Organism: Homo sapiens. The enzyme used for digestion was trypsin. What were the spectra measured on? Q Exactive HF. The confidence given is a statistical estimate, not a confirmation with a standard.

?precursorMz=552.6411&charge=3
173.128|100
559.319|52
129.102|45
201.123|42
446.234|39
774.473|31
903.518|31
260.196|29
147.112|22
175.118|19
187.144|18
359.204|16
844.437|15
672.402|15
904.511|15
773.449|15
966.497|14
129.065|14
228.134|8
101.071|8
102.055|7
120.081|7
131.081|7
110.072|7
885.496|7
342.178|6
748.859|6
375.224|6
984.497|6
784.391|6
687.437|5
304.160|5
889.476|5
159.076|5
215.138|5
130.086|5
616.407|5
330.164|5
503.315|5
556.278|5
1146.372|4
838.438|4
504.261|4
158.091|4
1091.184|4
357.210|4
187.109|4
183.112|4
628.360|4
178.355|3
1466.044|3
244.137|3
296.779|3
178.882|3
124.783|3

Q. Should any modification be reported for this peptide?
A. No reportable modification.

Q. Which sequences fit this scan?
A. GAGGQGKLDVTILSPSR
Estimated probability: 0.99

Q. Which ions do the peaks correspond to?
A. y1 = 175.118; y3 = 359.204; y4 = 446.234; y5 = 559.319; y6 = 672.402; y7 = 773.449; b2 = 129.065; b7 = 556.278; b9 = 784.391; y2-H2O = 244.137; y3-NH3 = 342.178; b11-H2O = 966.497; a2 = 101.071; a3 = 158.091; int(KLD) = 357.210
Likely co-fragmented peptide: SLESALKDLK [z=2] - y1 = 147.112; b2 = 201.123; y2 = 260.196; b3 = 330.164; y3 = 375.224; y4 = 503.315; y6 = 687.437; y7 = 774.473; b8 = 844.437